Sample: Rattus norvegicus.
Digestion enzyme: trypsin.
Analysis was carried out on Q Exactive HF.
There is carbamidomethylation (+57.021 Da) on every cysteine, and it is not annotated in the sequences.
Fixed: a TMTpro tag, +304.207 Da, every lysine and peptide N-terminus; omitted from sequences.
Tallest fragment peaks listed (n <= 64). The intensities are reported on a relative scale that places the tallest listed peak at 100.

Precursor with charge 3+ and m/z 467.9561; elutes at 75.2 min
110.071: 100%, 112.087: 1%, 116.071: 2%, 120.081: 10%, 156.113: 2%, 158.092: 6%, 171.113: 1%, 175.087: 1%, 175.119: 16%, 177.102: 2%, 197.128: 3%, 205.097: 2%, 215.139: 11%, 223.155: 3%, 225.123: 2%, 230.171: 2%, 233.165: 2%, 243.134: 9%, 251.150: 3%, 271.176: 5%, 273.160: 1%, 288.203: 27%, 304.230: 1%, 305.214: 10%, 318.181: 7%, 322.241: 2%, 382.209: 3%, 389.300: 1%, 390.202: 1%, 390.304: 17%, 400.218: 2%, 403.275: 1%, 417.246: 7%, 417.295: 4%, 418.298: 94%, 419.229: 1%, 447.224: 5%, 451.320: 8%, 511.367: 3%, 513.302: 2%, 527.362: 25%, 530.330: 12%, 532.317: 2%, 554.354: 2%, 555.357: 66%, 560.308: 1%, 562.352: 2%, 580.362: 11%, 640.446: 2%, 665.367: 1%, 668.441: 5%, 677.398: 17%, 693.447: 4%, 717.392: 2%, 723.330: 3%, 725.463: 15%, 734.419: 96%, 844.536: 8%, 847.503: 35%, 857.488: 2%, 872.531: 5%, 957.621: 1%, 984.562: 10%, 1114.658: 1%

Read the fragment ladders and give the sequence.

Neutral mass 1400.846 Da (precursor m/z 467.9561, 3+).

The y ions, taken from the C-terminus, build up from water plus a proton (19.018):
y1 175.119: +156.101 = R
y2 288.203: +113.084 = L/I
y3 417.246: +129.043 = E
y4 530.330: +113.084 = L/I
y5 677.398: +147.068 = F
y6 734.419: +57.021 = G
y7 847.503: +113.084 = L/I
y8 984.562: +137.059 = H
From the end of the y ladder to the whole peptide (MH+): 417.29 = L/I with the terminal +304.21

b ions, from the N-terminus, starting at a proton (1.007):
b1 418.298: +417.291 = L/I with the terminal +304.21
b2 555.357: +137.059 = H
b3 668.441: +113.084 = L/I
b4 725.463: +57.022 = G
b5 872.531: +147.068 = F
b7 1114.658: +242.127 = a gap consistent with E + L/I
Last b -> MH+ - H2O (whole peptide): 269.19 = a gap consistent with L/I + R

Result: LHLGFIEIR, 1400.846 Da (calculated). The masses do not tell L from I, so that choice is not read from the ladders.

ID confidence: confident
Peak assignments:
imm H	110.071
y6	734.419
b1	418.298
b2	555.357
y7	847.503
y2	288.203
a2	527.362
y5	677.398
a1	390.304
y1	175.119
b4	725.463
y4	530.330
internal-IE-CO	215.139
imm F	120.081
intact tag	305.214
y8	984.562
internal-IE	243.134
a5	844.536
internal-LGF	318.181
y3	417.246
y1-NH3	158.092
y2-NH3	271.176
internal-GFIE	447.224
b5	872.531
b3	668.441
internal-HL-CO	223.155
internal-HL	251.150
y3-NH3	400.218
a3	640.446
y6-NH3	717.392
internal-GF	205.097
internal-GF-CO	177.102
internal-IE-H2O	225.123
y4-NH3	513.302
internal-FIE	390.202
internal-LG	171.113
b7	1114.658
imm R-NH3	112.087